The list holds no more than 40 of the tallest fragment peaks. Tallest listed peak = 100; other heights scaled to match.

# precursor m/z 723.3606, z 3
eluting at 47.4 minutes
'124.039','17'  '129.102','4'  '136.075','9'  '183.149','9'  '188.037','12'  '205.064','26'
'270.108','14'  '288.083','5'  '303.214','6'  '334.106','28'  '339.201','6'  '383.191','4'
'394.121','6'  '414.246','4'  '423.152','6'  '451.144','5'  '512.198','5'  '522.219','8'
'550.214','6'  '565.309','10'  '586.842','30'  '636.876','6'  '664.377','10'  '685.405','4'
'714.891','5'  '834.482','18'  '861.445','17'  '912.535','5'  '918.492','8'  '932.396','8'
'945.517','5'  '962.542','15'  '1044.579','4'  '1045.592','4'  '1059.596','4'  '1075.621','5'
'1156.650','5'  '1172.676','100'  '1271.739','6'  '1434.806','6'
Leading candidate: GM(+15.99)ELGNDYVPIQGLVFDRK as its M+1 isotope, probability 0.55 or M(+15.99)ELDNDYVPIQGLVFDRK, probability 0.30
More than one sequence is compatible with the scan.
Precursor neutral mass: 2167.060 Da (M+1 peak)
Explained peaks (best match):
1172.676: y10
586.842: y10^2
334.106: b3
205.064: b2
834.482: y7
962.542: y8
270.108: b3-64
664.377: y5
565.309: y4
136.075: immonium Y
303.214: y2
1434.806: y12
339.201: internal PIQ
1271.739: y11
1075.621: y9
945.517: y8-17
129.102: y1-18
383.191: b4-64

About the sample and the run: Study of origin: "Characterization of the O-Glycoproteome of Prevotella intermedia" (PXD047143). Organism(s): Prevotella intermedia ATCC 25611 = DSM 20706. Conditions of this sample: strain: ATCC 25611. Digestion of the proteins employed trypsin. Mass spectrometer: Orbitrap Fusion Lumos.